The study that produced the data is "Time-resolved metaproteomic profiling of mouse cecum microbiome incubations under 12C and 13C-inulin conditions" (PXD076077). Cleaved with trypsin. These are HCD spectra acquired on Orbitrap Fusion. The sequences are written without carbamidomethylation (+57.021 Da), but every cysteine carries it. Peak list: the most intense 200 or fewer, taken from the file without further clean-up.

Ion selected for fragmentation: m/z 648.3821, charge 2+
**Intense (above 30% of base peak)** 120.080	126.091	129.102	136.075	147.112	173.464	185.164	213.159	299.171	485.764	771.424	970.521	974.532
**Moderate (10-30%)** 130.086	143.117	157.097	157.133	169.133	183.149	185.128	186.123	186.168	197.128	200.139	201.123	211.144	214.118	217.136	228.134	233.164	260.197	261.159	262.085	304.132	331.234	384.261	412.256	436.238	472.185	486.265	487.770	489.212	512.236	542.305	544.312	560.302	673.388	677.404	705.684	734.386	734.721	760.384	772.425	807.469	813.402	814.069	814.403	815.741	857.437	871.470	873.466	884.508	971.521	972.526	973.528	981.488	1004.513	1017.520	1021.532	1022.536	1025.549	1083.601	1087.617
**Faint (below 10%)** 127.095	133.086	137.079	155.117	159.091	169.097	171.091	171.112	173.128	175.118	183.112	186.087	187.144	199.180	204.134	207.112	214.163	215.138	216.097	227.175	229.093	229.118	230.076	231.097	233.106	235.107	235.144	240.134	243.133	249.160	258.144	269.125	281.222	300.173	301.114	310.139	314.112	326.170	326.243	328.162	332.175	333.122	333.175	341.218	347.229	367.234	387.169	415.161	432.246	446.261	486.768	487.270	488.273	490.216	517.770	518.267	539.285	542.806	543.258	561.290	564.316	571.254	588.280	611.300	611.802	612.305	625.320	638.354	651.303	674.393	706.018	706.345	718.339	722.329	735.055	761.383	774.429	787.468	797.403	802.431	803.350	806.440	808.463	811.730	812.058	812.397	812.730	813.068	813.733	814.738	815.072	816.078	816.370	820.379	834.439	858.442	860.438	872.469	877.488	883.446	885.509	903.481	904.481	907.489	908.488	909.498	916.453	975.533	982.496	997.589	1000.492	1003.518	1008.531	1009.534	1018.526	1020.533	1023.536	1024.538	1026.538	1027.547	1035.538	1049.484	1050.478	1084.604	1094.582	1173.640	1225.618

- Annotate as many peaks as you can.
  y1 147.112
y3 333.175
y4 432.246
y7 760.384
y8 873.466
y9 970.521
y9^2 485.764
y10 1083.601
y10^2 542.305
b2 213.159
b3 326.243
y1-H2O 129.102
y1-NH3 130.086
a2 185.164
int. PID 326.170
int. PIDNV 539.285
int. PIDNVV 638.354
a2 isotope 186.168
b2 isotope 214.163
y9^2 isotope 486.265
y9^2 2nd isotope 486.768
y10^2 isotope 542.806
y7 isotope 761.383
y9 isotope 971.521
y9 2nd isotope 972.526
y9 3rd isotope 973.528
y10 isotope 1084.604

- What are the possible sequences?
  LVLPIDNVVADK
Posterior probability: 0.99
Runners-up: -

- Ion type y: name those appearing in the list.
  y1, y3, y4, y7, y8, y9 and y10.

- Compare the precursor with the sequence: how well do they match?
  The computed m/z is 648.3821; the error is therefore 0.0 ppm.